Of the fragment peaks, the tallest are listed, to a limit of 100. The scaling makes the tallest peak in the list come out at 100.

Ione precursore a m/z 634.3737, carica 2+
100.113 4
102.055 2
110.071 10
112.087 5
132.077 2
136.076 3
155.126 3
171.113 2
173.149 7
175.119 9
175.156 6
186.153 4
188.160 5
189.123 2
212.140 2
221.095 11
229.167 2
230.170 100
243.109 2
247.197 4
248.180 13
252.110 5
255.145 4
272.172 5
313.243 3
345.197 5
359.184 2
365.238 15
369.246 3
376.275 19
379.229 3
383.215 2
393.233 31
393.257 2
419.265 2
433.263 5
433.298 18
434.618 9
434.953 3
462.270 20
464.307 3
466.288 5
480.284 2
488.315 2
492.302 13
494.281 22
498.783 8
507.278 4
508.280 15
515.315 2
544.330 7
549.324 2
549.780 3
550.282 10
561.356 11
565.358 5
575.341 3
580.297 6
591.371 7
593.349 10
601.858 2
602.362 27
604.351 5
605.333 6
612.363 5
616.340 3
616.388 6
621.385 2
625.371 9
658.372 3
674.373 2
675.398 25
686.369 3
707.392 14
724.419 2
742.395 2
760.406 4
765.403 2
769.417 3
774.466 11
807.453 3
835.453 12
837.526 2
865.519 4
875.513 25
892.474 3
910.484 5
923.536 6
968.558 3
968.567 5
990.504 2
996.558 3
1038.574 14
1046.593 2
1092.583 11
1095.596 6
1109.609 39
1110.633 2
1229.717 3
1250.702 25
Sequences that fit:
* (+229.16)-YTVNQGK(+229.16): 0.99
Chemical formula: C51[13C]8H96N12[15N]2O16 | Calculated mass: 1266.7338 Da | Backbone bonds with an ion: 6 of 6 | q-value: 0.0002 | Measured neutral mass: 1266.733 Da
Fragment assignments:
imm(Y)	136.076
intact tag	230.170
a1	365.238
y1	376.275
b1	393.233
y2	433.298
a2	466.288
b2	494.281
y3-NH3	544.330
y3	561.356
a3	565.358
b3-H2O	575.341
b3	593.349
prec-H2O++	625.371
y4-NH3	658.372
y4	675.398
b4	707.392
y5	774.466
a5	807.453
b5	835.453
y6	875.513
b6	892.474

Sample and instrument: Source organism: Staphylococcus aureus. Two-dimensional thermal proteome profiling (temperature and ticagrelor concentration) was used to find proteins whose stability or abundance changes when Staphylococcus aureus lysate or live cells are exposed to the antiplatelet drug ticagrelor. This was part of a study of drug combinations in Gram-positive bacteria, where ticagrelor synergised with cationic antibiotics. Proteins were proteolysed with trypsin. MS/MS acquired on Q Exactive.